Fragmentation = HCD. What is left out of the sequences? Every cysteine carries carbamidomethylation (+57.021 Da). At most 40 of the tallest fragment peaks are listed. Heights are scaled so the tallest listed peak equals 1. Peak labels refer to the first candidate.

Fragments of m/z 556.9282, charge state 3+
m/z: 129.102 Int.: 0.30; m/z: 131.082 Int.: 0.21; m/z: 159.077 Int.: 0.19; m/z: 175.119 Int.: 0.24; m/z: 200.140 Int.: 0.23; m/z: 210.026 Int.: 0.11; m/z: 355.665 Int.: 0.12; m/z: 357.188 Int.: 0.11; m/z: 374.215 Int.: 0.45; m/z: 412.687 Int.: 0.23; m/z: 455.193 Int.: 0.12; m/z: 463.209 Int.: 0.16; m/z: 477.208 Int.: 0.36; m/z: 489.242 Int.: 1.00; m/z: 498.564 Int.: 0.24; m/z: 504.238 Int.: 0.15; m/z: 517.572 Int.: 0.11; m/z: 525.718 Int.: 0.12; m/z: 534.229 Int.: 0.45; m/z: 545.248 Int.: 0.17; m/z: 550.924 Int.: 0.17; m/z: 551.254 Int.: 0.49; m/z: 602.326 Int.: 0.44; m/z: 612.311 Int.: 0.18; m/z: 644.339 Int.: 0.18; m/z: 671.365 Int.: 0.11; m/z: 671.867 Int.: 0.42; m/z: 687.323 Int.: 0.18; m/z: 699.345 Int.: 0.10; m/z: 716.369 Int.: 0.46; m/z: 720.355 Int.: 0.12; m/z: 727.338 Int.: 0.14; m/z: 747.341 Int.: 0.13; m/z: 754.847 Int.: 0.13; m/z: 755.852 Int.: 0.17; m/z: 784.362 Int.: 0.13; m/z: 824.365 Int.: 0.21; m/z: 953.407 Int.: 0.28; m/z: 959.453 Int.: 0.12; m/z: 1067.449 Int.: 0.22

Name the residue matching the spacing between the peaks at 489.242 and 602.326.
A residue mass of 113.084, that of leucine or isoleucine (L/I), matches the observed gap of 113.084.

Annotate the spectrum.
m/z 131.082: a2
m/z 159.077: b2
m/z 175.119: y1
m/z 355.665: b6 2+
m/z 357.188: y3-NH3
m/z 374.215: y3
m/z 412.687: b8 2+
m/z 477.208: b9 2+
m/z 489.242: y4
m/z 504.238: y13 3+
m/z 525.718: b10-NH3 2+
m/z 534.229: b10 2+
m/z 550.924: precursor-H2O 3+
m/z 551.254: precursor-NH3 3+
m/z 602.326: y5
m/z 687.323: y12 2+
m/z 699.345: y6-NH3
m/z 716.369: y6
m/z 747.341: y13-NH3 2+
m/z 755.852: y13 2+
m/z 784.362: y14 2+
m/z 824.365: b8
m/z 953.407: b9
m/z 959.453: y9
m/z 1067.449: b10

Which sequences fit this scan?
1. TGHREEGGENLDQAR (almost certain)